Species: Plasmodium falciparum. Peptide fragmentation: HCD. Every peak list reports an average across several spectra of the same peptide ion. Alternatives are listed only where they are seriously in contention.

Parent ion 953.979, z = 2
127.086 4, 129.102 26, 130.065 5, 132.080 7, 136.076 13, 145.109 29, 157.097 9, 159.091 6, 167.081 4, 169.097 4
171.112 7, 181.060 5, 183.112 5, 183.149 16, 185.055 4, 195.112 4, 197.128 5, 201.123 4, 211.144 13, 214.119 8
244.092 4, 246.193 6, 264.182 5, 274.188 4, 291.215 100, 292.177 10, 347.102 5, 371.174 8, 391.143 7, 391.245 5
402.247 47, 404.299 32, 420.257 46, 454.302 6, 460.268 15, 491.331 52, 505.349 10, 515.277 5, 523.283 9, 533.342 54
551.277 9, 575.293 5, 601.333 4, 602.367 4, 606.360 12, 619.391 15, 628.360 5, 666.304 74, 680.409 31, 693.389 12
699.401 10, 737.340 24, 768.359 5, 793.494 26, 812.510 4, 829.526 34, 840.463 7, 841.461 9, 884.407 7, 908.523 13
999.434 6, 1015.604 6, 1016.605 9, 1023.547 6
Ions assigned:
mz,ion
291.215,y1
420.257,y2
533.342,y3
680.409,y4
793.494,y5
908.523,y6
1023.547,y7
292.177,b1
391.245,b2
551.277,b3
666.304,b4
737.340,b5
884.407,b6
999.434,b7
274.188,y1-NH3
402.247,y2-H2O
264.182,a1
523.283,a3
347.102,internal-C[Carbamidomethyl]DA
145.109,whole tag
Putative IDs:
1) [iTRAQ4plex]-FVC[Carbamidomethyl]DAFDDLFIEK[iTRAQ4plex] (0.99)
Elemental formula: C83[13C]6H131N17[15N]2O25S
Theoretical neutral mass: 1905.9426 Da
Matched intensity: 54%
Cleavages seen: 12 of 12